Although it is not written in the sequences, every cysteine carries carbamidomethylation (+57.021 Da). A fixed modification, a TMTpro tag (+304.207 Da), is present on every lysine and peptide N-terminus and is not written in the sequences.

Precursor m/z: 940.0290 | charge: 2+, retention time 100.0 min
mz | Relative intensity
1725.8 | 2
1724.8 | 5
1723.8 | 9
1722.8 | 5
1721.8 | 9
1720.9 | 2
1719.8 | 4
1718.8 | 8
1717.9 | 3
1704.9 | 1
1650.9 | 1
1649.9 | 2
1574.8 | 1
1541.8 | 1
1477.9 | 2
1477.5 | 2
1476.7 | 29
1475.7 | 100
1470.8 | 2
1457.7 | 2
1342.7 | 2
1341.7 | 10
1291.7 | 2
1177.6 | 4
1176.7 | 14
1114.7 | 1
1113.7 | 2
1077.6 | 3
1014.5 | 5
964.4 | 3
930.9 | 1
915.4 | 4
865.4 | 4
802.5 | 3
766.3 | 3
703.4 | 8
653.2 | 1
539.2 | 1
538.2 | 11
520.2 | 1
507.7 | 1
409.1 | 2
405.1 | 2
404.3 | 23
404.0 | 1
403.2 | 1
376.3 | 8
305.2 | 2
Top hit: VPSDVLVVLDEAYR
Conf.: confident, 99%
Theoretical neutral mass: 1878.0423 Da | Mass error: +0.6 ppm | Bond coverage: 11 of 13 | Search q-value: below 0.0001 | Order not shown by the fragments: P2-D4
Marked peaks: {"538.2": "y4", "653.2": "y5", "766.3": "y6", "865.4": "y7", "964.4": "y8", "1077.6": "y9", "1176.7": "y10", "1475.7": "y13", "404.3": "b1", "703.4": "b4", "802.5": "b5", "915.4": "b6", "1014.5": "b7", "1113.7": "b8", "1341.7": "b10", "1470.8": "b11", "1541.8": "b12", "1704.9": "b13", "1457.7": "y13-H2O", "376.3": "a1", "405.1": "b1 iso1", "539.2": "y4 iso1", "1114.7": "b8 iso1", "1177.6": "y10 iso1", "1342.7": "b10 iso1", "1476.7": "y13 iso1"}

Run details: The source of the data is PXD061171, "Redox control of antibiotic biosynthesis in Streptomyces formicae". Organism(s): Streptomyces formicae. The sample: material: whole-cell biomass; medium: SFM agar; time: 5 days growth. Protein digestion was performed with trypsin. Mass spectrometer: Orbitrap Eclipse. Fragmentation method: CID. Expect fragment mass errors of up to 0.5 m/z.